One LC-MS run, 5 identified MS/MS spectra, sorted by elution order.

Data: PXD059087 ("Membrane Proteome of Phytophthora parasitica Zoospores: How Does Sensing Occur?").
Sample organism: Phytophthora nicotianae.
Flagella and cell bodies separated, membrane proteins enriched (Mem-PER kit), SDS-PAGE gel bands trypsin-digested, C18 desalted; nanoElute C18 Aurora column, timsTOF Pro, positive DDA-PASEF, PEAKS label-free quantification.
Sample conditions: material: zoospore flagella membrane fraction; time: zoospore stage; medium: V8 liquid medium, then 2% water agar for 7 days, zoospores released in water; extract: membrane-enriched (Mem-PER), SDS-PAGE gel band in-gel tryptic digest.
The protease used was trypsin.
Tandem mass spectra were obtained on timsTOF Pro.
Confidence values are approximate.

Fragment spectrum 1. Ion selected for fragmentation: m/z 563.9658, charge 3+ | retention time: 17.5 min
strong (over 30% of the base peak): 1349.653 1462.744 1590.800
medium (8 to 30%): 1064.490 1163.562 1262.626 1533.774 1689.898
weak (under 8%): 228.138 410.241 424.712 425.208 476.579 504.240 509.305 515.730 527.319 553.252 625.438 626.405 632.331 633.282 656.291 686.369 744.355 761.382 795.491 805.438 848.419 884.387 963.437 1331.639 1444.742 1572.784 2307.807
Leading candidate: VGALSVVTDSKEEAER
How sure: high, 99%
PTMs: none; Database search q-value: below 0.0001; Residues the ladder does not order: E13-R16
Ion assignments:
b3: 228.138
b5-18: 410.241
y7^2+: 424.712
y4: 504.240
b6-18: 509.305
b6: 527.319
y5: 633.282
y6-17: 744.355
y6: 761.382
y7: 848.419
y8: 963.437
y9: 1064.490
y10: 1163.562
y11: 1262.626
y12-18: 1331.639
y12: 1349.653
y13-18: 1444.742
y13: 1462.744
y14: 1533.774
y15-18: 1572.784
y15: 1590.800

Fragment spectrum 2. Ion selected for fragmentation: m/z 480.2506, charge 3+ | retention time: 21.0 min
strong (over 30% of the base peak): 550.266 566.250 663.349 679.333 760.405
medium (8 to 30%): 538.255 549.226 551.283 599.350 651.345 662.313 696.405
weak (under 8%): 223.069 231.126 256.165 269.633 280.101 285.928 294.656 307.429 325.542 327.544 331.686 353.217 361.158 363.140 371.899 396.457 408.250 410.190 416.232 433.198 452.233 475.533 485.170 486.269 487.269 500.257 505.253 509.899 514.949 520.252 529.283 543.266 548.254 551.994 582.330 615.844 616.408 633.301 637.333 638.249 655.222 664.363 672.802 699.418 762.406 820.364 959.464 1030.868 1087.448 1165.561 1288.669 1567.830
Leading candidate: QHGGWLPLAAM[+15.9949]NK
How sure: fairly high, 90%
PTMs: oxidation on M11; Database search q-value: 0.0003; Residues the ladder does not order: Q1-W5, A9-K13
Ion assignments:
internal-LAA: 256.165
internal-PLAA: 353.217
b4-17: 363.140
y5-64: 486.269
internal-PLAAM[+15.9949]: 500.257
a5: 538.255
b5-17: 549.226
y5: 550.266
b5: 566.250
y6-64: 599.350
b6-17: 662.313
y6: 663.349
b6: 679.333
y7-64: 696.405
y7: 760.405

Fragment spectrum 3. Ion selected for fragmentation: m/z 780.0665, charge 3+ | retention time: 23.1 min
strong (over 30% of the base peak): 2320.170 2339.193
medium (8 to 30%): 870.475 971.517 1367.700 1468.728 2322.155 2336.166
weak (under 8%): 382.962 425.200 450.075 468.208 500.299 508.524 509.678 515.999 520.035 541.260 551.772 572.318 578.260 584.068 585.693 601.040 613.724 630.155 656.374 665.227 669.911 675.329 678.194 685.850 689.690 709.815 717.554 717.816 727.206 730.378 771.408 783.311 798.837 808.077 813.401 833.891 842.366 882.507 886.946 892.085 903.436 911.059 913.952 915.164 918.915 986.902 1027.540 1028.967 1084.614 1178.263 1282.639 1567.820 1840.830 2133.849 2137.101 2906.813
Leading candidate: QFHDLNKGDQALTVDGVPVER
How sure: fairly high, 90%
PTMs: none; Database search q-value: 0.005; Residues the ladder does not order: Q1-A11, G16-R21
Ion assignments:
y6: 656.374
b12-18^2+: 675.329
y7: 771.408
y8: 870.475
y9: 971.517
y10: 1084.614
b12: 1367.700
b13: 1468.728
b14: 1567.820

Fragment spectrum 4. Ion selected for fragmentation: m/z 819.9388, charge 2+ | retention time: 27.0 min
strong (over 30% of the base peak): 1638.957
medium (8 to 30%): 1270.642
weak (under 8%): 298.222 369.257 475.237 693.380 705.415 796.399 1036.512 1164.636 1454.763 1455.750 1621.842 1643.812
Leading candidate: IAIAPHTLEFAPAC[+57.0215]K
How sure: fairly high, 90%
PTMs: carbamidomethylation on C14; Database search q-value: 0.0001; Residues the ladder does not order: I1-A2, I3-A4, P5-H6, T7-A11, P12-K15
Ion assignments:
b4: 369.257
y4: 475.237
y9: 1036.512
b11: 1164.636
y11: 1270.642
y13: 1454.763

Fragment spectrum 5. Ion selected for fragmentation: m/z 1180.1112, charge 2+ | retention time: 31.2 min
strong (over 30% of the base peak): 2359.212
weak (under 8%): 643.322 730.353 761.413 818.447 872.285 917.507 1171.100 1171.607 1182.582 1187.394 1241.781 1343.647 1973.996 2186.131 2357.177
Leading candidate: ATNVWASGNTGQGVVVGTIDTGVR
How sure: fairly high, 90%
PTMs: none; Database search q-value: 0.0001; Residues the ladder does not order: A1-V4, W5-A6, G8-V14, T18-R24
Ion assignments:
b6: 643.322
b7: 730.353
y7: 761.413
y8: 818.447
y9: 917.507
precursor-18^2+: 1171.100
precursor-17^2+: 1171.607
b14: 1343.647
y20: 1973.996
precursor: 2359.212